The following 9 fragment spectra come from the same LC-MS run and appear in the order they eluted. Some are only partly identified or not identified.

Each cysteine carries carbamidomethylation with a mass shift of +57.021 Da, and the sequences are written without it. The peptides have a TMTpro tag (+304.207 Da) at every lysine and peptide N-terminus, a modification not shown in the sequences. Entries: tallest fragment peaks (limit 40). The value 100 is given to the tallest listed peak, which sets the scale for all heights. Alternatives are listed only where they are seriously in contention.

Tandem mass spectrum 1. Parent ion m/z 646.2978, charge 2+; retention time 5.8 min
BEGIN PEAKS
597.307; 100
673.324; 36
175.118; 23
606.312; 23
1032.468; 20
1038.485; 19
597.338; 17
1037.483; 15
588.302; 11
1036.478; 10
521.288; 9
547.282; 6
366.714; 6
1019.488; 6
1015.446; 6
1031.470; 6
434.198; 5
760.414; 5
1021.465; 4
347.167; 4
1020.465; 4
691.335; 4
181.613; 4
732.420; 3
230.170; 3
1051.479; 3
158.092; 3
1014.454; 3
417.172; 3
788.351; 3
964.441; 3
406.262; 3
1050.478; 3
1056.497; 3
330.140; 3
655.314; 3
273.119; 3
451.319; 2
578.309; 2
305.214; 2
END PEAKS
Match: TDGS[Phospho]ISGDR [very high, 99%]
Peaks accounted for: 175.12 y1 | 347.17 y3 | 434.20 y4 | 547.28 y5 | 406.26 b1 | 521.29 b2 | 578.31 b3 | 158.09 y1-NH3 | 273.12 y2-NH3 | 330.14 y3-NH3 | 417.17 y4-NH3 | 673.32 y7-H3PO4 | 788.35 y8-H3PO4 | 760.41 b5-H3PO4 | 1019.49 b8-H3PO4 | 597.31 parent-H3PO4²⁺ | 305.21 cleaved tag

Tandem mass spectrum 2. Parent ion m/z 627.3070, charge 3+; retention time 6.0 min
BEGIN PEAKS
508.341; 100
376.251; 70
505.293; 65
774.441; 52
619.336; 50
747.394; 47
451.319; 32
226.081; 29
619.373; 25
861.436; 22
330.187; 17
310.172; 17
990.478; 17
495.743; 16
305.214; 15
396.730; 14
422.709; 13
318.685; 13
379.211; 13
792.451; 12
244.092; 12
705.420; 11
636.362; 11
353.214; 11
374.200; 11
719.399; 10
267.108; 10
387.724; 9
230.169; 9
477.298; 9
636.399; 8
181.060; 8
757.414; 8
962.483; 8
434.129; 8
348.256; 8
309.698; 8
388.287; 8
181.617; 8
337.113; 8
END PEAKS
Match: AENQNESS[Phospho]QGK [high, 95%]; or AENQNES[Phospho]SQGK [very low, 5%]
Same sequence; the site is what is uncertain.
Peaks accounted for, assuming the first: 451.32 y1 | 508.34 y2 | 636.40 y3 | 376.25 b1 | 505.29 b2 | 619.34 b3 | 747.39 b4 | 861.44 b5 | 990.48 b6 | 619.37 y3-NH3 | 705.42 y4-H3PO4 | 353.21 y4-H3PO4²⁺ | 792.45 y5-H3PO4 | 396.73 y5-H3PO4²⁺ | 348.26 a1 | 477.30 a2 | 719.40 a4 | 962.48 a6 | 226.08 internal EN-H2O | 244.09 internal EN | 305.21 cleaved tag

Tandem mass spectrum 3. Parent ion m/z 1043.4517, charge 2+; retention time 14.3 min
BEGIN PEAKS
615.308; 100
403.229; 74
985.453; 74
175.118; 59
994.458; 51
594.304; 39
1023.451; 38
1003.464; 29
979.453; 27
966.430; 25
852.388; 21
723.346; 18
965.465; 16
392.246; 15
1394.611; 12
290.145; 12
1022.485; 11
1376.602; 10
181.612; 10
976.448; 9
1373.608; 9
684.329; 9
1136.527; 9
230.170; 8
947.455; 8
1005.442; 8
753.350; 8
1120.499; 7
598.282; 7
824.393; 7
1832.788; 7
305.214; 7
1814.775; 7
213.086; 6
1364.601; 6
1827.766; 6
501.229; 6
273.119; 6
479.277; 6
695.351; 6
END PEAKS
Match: SSDEENGPPSS[Phospho]PDLDR [high, 95%]
Peaks accounted for: 175.12 y1 | 290.15 y2 | 403.23 y3 | 615.31 y5 | 392.25 b1 | 479.28 b2 | 594.30 b3 | 723.35 b4 | 852.39 b5 | 966.43 b6 | 1023.45 b7 | 1120.50 b8 | 273.12 y2-NH3 | 501.23 y4-NH3 | 598.28 y5-NH3 | 684.33 y6-H3PO4 | 965.47 y9-H3PO4 | 1022.49 y10-H3PO4 | 1136.53 y11-H3PO4 | 1394.61 y13-H3PO4 | 1005.44 b7-H2O | 1373.61 b11-H3PO4 | 695.35 a4 | 824.39 a5 | 994.46 parent-H3PO4²⁺ | 213.09 internal PD | 305.21 cleaved tag

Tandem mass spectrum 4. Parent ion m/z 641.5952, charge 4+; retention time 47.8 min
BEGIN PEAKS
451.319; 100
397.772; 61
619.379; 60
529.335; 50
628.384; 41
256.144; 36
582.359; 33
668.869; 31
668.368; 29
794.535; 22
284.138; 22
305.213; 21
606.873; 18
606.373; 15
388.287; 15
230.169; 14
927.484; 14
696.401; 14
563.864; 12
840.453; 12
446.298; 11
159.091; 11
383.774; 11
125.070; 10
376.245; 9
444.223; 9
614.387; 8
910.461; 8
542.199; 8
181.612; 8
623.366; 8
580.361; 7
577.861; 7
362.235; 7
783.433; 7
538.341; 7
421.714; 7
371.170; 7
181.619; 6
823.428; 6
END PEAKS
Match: GKPPS[Phospho]PTPWSGSNMK [high, 90%]; or GKPPSPT[Phospho]PWSGSNMK [very low, 5%]
Same sequence; the site is what is uncertain.
Peaks accounted for, assuming the first: 451.32 y1 | 582.36 y2 | 696.40 y3 | 783.43 y4 | 840.45 y5 | 927.48 y6 | 362.24 b1 | 794.54 b2 | 397.77 b2²⁺ | 446.30 b3²⁺ | 823.43 y5-NH3 | 910.46 y6-NH3 | 529.34 b5-H3PO4²⁺ | 577.86 b6-H3PO4²⁺ | 628.38 b7-H3PO4²⁺ | 668.37 b7-H2O²⁺ | 256.14 internal PW-CO | 284.14 internal PW | 371.17 internal PWS | 159.09 W immonium | 305.21 cleaved tag | 668.87 b7-H2O²⁺ iso1

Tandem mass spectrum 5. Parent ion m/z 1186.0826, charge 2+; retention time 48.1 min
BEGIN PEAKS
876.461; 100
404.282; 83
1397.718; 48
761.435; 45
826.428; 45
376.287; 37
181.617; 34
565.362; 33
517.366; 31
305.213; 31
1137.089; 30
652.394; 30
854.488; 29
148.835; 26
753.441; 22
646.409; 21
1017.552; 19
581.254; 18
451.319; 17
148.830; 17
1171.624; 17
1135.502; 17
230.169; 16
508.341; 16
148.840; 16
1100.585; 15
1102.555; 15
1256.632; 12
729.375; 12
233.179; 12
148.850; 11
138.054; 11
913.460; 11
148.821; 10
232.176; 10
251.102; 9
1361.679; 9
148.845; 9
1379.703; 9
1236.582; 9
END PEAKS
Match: VLEDDPEAT[Phospho]YTTSGGK [very high, 99%]
Peaks accounted for: 451.32 y1 | 508.34 y2 | 565.36 y3 | 652.39 y4 | 753.44 y5 | 854.49 y6 | 1017.55 y7 | 404.28 b1 | 517.37 b2 | 646.41 b3 | 761.44 b4 | 876.46 b5 | 1102.56 b7 | 1100.59 y8-H3PO4 | 1171.62 y9-H3PO4 | 1397.72 y11-H3PO4 | 1256.63 b9-H3PO4 | 376.29 a1 | 1137.09 parent-H3PO4²⁺ | 305.21 cleaved tag

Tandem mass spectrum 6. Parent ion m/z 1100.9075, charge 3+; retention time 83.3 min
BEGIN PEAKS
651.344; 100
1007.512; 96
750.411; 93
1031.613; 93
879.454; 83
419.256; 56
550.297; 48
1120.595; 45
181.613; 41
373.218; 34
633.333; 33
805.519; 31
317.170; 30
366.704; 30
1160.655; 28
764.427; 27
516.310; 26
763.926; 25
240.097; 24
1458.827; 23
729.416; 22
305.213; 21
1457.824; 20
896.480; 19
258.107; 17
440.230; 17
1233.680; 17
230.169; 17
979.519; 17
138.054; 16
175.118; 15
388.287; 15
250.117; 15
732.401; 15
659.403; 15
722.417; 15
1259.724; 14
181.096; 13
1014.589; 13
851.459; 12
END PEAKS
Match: NMTVEQLLTGSPTS[Phospho]PTVEPEKPTR [high, 90%]; or NMTVEQLLTGS[Phospho]PTSPTVEPEKPTR [very low, 5%]
Same sequence; the site is what is uncertain.
Peaks accounted for, assuming the first: 175.12 y1 | 373.22 y3 | 805.52 y4 | 1031.61 y6 | 516.31 y6²⁺ | 1160.66 y7 | 1259.72 y8 | 1457.82 y10 | 729.42 y10²⁺ | 419.26 b1 | 550.30 b2 | 651.34 b3 | 750.41 b4 | 879.45 b5 | 1007.51 b6 | 1120.60 b7 | 1233.68 b8 | 1014.59 y6-NH3 | 763.93 y11-H3PO4²⁺ | 633.33 b3-H2O | 732.40 b4-H2O | 722.42 a4 | 851.46 a5 | 979.52 a6 | 240.10 internal EQ-H2O | 258.11 internal EQ | 659.40 internal PEK | 305.21 cleaved tag | 764.43 y11-H3PO4²⁺ iso1 | 1458.83 y10 iso1

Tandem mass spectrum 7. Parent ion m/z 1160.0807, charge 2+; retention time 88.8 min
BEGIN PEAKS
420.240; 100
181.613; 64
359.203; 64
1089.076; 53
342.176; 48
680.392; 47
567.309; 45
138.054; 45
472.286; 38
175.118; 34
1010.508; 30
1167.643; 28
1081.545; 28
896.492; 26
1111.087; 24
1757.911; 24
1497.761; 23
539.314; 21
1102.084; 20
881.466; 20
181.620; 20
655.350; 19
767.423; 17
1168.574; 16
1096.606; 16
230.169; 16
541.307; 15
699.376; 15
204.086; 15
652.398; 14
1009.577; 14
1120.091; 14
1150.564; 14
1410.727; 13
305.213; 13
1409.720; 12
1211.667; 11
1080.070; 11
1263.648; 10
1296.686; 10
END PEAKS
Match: DFLSNEASLGAIGTS[Phospho]LPSR [high, 95%]
Peaks accounted for: 175.12 y1 | 359.20 y3 | 472.29 y4 | 420.24 b1 | 567.31 b2 | 680.39 b3 | 767.42 b4 | 881.47 b5 | 1010.51 b6 | 1081.55 b7 | 1168.57 b8 | 1409.72 b11 | 342.18 y3-NH3 | 541.31 y5-H3PO4 | 699.38 y7-H3PO4 | 1211.67 y13-H3PO4 | 1150.56 b8-H2O | 1263.65 b9-H2O | 539.31 a2 | 652.40 a3 | 1111.09 parent-H3PO4²⁺ | 305.21 cleaved tag | 1410.73 b11 iso1

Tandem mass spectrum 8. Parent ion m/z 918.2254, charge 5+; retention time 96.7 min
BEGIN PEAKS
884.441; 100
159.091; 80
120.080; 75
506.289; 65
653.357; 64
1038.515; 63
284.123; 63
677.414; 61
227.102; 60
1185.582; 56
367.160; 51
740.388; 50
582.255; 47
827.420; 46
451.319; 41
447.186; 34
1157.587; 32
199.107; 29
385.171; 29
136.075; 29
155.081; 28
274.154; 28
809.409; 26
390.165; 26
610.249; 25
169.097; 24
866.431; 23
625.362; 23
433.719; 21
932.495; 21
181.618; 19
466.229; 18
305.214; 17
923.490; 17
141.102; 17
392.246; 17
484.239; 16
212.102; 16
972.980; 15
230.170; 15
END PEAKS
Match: SNFSSGPGFPEYGYPADTVWPAM[Oxidation]EQVS[Phospho]SRPTS[Phospho]PEK [very low, 20%]; or SNFSSGPGFPEYGYPADTVWPAM[Oxidation]EQVSS[Phospho]RPTS[Phospho]PEK [very low, 15%]; or SNFSSGPGFPEYGYPADTVWPAM[Oxidation]EQVSSRPT[Phospho]S[Phospho]PEK [very low, 15%]; or SNFSSGPGFPEY[Phospho]GYPADTVWPAM[Oxidation]EQVSSRPTS[Phospho]PEK [very low, 10%]; or other [low, 40%]
Same sequence; the site is what is uncertain.
Peaks accounted for, assuming the first: 451.32 y1 | 677.41 y3 | 392.25 b1 | 506.29 b2 | 653.36 b3 | 740.39 b4 | 827.42 b5 | 884.44 b6 | 1038.52 b8 | 1185.58 b9 | 809.41 b5-H2O | 866.43 b6-H2O | 625.36 a3 | 1157.59 a9 | 141.10 internal PA-CO | 155.08 internal GP | 169.10 internal PA | 199.11 internal PT | 212.10 internal GPG | 227.10 internal PE | 284.12 internal PAD | 385.17 internal PADT | 390.17 internal PEY | 447.19 internal PEYG | 484.24 internal PADTV | 610.25 internal PEYGY | 120.08 F immonium | 136.08 Y immonium | 159.09 W immonium | 305.21 cleaved tag

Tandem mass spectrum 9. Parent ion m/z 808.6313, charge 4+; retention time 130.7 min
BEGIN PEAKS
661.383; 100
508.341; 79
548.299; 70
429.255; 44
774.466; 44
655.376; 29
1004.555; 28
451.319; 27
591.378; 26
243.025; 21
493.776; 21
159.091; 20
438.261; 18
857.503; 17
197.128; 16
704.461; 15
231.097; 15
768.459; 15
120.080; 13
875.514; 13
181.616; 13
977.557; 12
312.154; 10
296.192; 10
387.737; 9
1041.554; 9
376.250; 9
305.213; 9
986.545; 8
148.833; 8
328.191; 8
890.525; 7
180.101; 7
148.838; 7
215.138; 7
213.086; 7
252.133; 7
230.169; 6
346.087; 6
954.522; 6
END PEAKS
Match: AGDIITELES[Phospho]VDDDWM[Oxidation]SGELM[Oxidation]GK [high, 95%]
Peaks accounted for: 451.32 y1 | 508.34 y2 | 655.38 y3 | 328.19 y3²⁺ | 768.46 y4 | 954.52 y6 | 1041.55 y7 | 376.25 b1 | 548.30 b3 | 661.38 b4 | 774.47 b5 | 875.51 b6 | 1004.56 b7 | 591.38 y3-CH4SO | 296.19 y3-CH4SO²⁺ | 704.46 y4-CH4SO | 890.53 y6-CH4SO | 977.56 y7-CH4SO | 857.50 b6-H2O | 986.55 b7-H2O | 197.13 internal IT-H2O | 213.09 internal TE-H2O | 215.14 internal IT | 231.10 internal TE | 346.09 internal DDD | 159.09 W immonium | 305.21 cleaved tag

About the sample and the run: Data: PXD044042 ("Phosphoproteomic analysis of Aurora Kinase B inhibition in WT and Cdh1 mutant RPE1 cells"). In terms of species, the sample is from Homo sapiens. Conditions of this sample: strain: RPE1; material: cells; tmt mix: wild type and Cdh1 mutant, barasertib and untreated. The digest was prepared with trypsin. Run on Orbitrap Eclipse, fragmented with HCD.